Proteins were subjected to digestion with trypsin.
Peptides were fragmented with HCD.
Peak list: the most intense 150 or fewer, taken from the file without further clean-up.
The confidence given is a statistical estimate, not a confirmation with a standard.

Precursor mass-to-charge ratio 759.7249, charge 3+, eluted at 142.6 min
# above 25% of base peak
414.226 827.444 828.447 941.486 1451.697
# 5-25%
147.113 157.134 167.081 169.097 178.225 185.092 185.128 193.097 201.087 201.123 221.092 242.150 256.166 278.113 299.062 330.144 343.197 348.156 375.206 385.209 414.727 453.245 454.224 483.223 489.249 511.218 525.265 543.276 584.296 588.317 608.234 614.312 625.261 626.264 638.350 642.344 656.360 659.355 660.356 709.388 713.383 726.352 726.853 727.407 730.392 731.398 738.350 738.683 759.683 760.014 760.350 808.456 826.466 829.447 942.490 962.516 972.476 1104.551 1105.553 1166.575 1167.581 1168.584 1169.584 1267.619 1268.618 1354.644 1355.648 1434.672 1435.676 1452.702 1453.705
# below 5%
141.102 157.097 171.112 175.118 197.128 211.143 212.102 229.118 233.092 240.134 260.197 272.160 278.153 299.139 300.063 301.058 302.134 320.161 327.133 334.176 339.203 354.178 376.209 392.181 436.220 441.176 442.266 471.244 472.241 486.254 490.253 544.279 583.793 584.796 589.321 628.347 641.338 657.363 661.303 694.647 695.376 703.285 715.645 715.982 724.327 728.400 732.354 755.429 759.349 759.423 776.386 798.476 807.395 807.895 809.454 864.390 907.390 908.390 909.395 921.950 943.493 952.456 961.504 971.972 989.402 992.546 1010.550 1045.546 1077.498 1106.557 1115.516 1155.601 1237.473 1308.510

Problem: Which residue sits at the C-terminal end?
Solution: The residue is lysine (K).

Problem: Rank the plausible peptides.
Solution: ALAETGIAVPSYYNPAAVNPMK
How sure: 99%
Competing matches: -

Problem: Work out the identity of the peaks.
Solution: {"141.102": "int(PA-CO)", "147.113": "y1", "157.097": "int(PS-CO)", "157.134": "a2", "167.081": "int(PS-H2O)", "169.097": "int(PA)", "171.112": "int(GI)", "185.092": "int(PS)", "185.128": "b2", "197.128": "int(VP)", "201.087": "int(AE)", "212.102": "int(NP)", "240.134": "int(PAA)", "242.150": "int(GIA)", "256.166": "b3", "272.160": "int(TGI)", "278.113": "int(YN)", "278.153": "y2", "299.139": "int(YY-CO)", "302.134": "int(AET)", "327.133": "int(YY)", "330.144": "int(PSY-H2O)", "339.203": "int(PAAV)", "343.197": "int(TGIA)", "348.156": "int(PSY)", "354.178": "int(NPAA)", "375.206": "y3", "376.209": "y3 M+1", "385.209": "b4", "414.226": "y8 2+", "414.727": "y8 2+ M+1", "441.176": "int(YYN)", "453.245": "int(PAAVN)", "471.244": "y9 2+", "486.254": "b5", "489.249": "y4", "490.253": "y4 M+1", "511.218": "int(PSYY)", "525.265": "b6-H2O", "543.276": "b6", "544.279": "b6 M+1", "588.317": "y5", "589.321": "y5 M+1", "625.261": "int(PSYYN)", "626.264": "int(PSYYN) M+1", "638.350": "b7-H2O", "656.360": "b7", "657.363": "b7 M+1", "659.355": "y6", "660.356": "y6 M+1", "709.388": "b8-H2O", "726.352": "y13 2+", "726.853": "y13 2+ M+1", "730.392": "y7", "731.398": "y7 M+1", "798.476": "a9", "808.456": "b9-H2O", "809.454": "b9-H2O M+1", "826.466": "b9", "827.444": "y8", "828.447": "y8 M+1", "829.447": "y8 M+2", "941.486": "y9", "942.490": "y9 M+1", "943.493": "y9 M+2", "992.546": "b11-H2O", "1010.550": "b11", "1104.551": "y10", "1105.553": "y10 M+1", "1106.557": "y10 M+2", "1155.601": "b12-H2O", "1267.619": "y11", "1268.618": "y11 M+1", "1354.644": "y12", "1355.648": "y12 M+1", "1434.672": "y13-NH3", "1435.676": "y13-NH3 M+1", "1451.697": "y13", "1452.702": "y13 M+1", "1453.705": "y13 M+2"}

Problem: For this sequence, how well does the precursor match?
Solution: The calculated m/z comes out at 759.7243, for an error of +0.8 ppm.